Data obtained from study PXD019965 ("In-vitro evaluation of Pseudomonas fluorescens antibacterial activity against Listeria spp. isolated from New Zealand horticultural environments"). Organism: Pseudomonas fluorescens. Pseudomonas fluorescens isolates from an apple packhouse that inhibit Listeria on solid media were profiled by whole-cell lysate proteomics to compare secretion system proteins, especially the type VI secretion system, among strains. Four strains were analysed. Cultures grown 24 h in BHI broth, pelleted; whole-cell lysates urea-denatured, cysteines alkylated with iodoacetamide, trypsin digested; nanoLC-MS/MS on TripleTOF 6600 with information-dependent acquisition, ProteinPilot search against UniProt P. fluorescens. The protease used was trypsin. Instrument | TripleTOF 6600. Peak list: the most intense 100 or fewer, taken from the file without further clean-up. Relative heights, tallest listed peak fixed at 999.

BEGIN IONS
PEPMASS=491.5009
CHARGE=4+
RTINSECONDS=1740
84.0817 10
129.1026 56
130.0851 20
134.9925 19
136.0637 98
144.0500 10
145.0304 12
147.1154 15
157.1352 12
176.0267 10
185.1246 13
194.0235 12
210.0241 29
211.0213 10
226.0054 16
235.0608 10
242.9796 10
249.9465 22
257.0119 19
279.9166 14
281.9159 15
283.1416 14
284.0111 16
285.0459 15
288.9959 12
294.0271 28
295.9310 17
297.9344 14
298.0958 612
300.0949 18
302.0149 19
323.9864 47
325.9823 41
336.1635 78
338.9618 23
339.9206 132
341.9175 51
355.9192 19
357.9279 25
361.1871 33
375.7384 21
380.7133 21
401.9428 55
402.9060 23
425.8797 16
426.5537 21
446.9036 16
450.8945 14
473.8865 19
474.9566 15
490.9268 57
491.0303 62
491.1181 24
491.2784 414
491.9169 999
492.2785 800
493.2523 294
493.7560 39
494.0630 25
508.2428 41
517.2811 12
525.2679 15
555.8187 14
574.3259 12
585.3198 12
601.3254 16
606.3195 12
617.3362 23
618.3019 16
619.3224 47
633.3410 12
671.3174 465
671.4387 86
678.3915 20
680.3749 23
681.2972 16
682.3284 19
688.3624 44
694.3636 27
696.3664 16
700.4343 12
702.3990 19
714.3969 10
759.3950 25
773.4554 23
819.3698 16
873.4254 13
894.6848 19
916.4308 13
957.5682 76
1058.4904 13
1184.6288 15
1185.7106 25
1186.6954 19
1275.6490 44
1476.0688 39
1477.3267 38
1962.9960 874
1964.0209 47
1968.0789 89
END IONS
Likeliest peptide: SSAKDKAPEAYRPSDAAAK (90%)
Elemental formula: C83H135N25O30
Error: -3.1 ppm
Bonds covered: 6 of 18
Protein's organism: Pseudomonas fluorescens
Observed mass: 1961.974 Da
Annotation: 1962.9960 (parent); 493.2523 (b10(2+)); 129.1026 (y1-H2O); 1275.6490 (y12); 688.3624 (b7); 493.7560 (b10(2+) M+1); 617.3362 (b6); 130.0851 (y1-NH3); 425.8797 (y12(3+)); 147.1154 (y1); 525.2679 (y10(2+)); 873.4254 (b17(2+)); 84.0817 (imm K-NH3)